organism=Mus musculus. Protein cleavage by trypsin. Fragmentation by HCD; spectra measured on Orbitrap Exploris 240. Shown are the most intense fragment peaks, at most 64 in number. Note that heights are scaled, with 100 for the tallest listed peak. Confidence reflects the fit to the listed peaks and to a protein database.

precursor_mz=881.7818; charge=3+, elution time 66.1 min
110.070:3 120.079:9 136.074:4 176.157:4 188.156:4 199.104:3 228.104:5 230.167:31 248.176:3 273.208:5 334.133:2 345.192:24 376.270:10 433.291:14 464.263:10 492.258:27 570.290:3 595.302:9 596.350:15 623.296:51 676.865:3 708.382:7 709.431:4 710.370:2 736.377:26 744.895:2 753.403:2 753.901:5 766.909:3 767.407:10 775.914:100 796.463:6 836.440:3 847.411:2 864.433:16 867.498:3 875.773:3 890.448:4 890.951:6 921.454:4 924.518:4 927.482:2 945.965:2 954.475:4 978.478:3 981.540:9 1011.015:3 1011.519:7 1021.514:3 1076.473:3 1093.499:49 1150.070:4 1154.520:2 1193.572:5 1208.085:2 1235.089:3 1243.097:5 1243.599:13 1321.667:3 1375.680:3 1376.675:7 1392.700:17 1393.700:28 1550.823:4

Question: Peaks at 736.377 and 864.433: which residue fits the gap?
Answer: Observed difference: 128.056. Matching residue: glutamine (Q). Residue mass: 128.059.

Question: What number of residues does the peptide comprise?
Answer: Number of residues: 22.

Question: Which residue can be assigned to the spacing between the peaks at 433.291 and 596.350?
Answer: The step is 163.059; tyrosine (Y) has residue mass 163.063 and matches it.

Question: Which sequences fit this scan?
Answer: [+229.1629]-DFMIQGGDPTGTGRGGASIYGK[+229.1629]
Confidence in the match: confident, 99%

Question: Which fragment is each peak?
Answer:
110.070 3 none
120.079 9 imm. F
136.074 4 imm. Y
176.157 4 none
188.156 4 none
199.104 3 int. PT
228.104 5 none
230.167 31 intact tag
248.176 3 none
273.208 5 none
334.133 2 none
345.192 24 b1+
376.270 10 y1+
433.291 14 y2+
464.263 10 a2+
492.258 27 b2+
570.290 3 int. PTGTGR
595.302 9 a3+
596.350 15 y3+
623.296 51 b3+
676.865 3 y12++
708.382 7 a4+
709.431 4 y4+
710.370 2 none
736.377 26 b4+
744.895 2 none
753.403 2 none
753.901 5 none
766.909 3 y14-H2O++
767.407 10 y14-NH3++
775.914 100 y14++
796.463 6 y5+
836.440 3 a5+
847.411 2 b5-NH3+
864.433 16 b5+
867.498 3 y6+
875.773 3 parent-H2O+++
890.448 4 y17++
890.951 6 y17++ iso1
921.454 4 b6+
924.518 4 y7+
927.482 2 none
945.965 2 y18-NH3++
954.475 4 y18++
978.478 3 b7+
981.540 9 y8+
1011.015 3 y19++
1011.519 7 y19++ iso1
1021.514 3 none
1076.473 3 b8-NH3+
1093.499 49 b8+
1150.070 4 y21++
1154.520 2 none
1193.572 5 none
1208.085 2 none
1235.089 3 none
1243.097 5 none
1243.599 13 none
1321.667 3 none
1375.680 3 none
1376.675 7 none
1392.700 17 none
1393.700 28 none
1550.823 4 y14+

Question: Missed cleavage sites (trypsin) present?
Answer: The enzyme failed to cut after R14, giving a count of 1.

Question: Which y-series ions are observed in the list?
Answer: y1, y2, y3, y4, y5, y6, y7, y8, y12, y14, y17, y18, y19 and y21.